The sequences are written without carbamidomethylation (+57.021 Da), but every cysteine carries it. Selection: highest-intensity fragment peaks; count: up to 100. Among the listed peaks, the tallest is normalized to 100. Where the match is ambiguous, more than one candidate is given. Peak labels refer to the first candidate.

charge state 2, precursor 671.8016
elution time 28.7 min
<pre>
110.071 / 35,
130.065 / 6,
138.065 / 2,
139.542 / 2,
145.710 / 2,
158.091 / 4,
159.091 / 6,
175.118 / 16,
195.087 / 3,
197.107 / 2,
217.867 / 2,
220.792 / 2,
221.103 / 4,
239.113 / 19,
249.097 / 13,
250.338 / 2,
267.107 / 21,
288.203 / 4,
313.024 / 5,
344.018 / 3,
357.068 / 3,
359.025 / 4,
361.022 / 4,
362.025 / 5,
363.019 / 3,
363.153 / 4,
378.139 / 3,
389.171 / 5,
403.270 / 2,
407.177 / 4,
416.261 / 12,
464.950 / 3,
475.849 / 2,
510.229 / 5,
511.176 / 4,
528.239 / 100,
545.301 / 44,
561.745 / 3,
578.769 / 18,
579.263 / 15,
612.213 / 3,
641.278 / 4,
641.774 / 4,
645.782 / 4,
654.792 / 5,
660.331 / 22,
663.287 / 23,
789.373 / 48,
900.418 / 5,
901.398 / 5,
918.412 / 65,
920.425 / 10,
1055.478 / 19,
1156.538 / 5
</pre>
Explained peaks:
immonium H: 110.071
y1-NH3: 158.091
immonium W: 159.091
y1: 175.118
int. TH-H2O: 221.103
int. TH: 239.113
int. HE-H2O: 249.097
int. HE: 267.107
y2: 288.203
b3-H2O: 407.177
y3: 416.261
int. HEED: 511.176
y8++: 528.239
y4: 545.301
y9++: 578.769
y5: 660.331
p-NH3++: 663.287
y6: 789.373
y7-H2O: 900.418
y7-NH3: 901.398
y7: 918.412
y8: 1055.478
y9: 1156.538
Proposed sequence: WTHEEDEQLR
Chance of being right: 0.99
Modified residues: none
Monoisotopic mass: 1341.5949 Da
Explained intensity: 80%
Cleavages seen: 9 of 9
Protein: Myb-related protein B (MYBL2, P10244)
Protein's organism: Homo sapiens
Residues the ladder does not order: none

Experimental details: Organism: Homo sapiens. Digestion enzyme: trypsin. Fragmentation mode: HCD.